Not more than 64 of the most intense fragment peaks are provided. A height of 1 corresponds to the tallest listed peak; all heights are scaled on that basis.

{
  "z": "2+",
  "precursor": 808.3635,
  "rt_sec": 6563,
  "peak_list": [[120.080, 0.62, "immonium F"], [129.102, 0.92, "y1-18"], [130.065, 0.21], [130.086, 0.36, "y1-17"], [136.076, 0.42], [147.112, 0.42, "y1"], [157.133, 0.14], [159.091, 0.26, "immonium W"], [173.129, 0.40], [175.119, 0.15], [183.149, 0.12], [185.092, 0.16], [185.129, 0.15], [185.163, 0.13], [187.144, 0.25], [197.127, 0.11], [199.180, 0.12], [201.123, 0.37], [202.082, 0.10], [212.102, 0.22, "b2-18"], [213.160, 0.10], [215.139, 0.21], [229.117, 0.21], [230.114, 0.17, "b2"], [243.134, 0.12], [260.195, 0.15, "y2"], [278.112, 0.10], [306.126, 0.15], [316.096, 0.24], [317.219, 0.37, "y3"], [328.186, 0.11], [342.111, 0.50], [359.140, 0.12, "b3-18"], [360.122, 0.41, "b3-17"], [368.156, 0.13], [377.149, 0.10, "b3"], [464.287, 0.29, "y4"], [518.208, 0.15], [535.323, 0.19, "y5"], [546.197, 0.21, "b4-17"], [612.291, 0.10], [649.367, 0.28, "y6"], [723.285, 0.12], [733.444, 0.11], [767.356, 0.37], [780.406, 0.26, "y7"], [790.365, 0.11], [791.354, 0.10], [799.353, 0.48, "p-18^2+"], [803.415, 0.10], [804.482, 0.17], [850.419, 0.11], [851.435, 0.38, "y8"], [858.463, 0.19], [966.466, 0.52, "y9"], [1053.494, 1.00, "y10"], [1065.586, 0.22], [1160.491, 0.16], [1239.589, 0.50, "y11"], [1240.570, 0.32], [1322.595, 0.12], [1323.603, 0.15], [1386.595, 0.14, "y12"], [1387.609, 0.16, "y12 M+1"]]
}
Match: QTM[Oxidation]WSDAMNAFGLK
How sure: 0.99
Modified residues: oxidation on M3
Chemical formula: C70H106N18O22S2
Monoisotopic mass: 1614.7170 Da
Error: -2.8 ppm
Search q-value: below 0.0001
Protein: Bifunctional cytochrome P450/NADPH--P450 reductase (BATR1942_01195, A0ABN3Z921)
Observed mass: 1614.712 Da

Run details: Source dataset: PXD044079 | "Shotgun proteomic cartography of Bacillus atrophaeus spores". The sample derives from Bacillus atrophaeus ATCC 9372. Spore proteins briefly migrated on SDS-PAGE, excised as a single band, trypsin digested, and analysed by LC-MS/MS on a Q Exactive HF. The sample: strain: ATCC 9372; material: spores; extract: SDS-PAGE single band, trypsin digest. enzyme=trypsin. Instrument used: Q Exactive HF.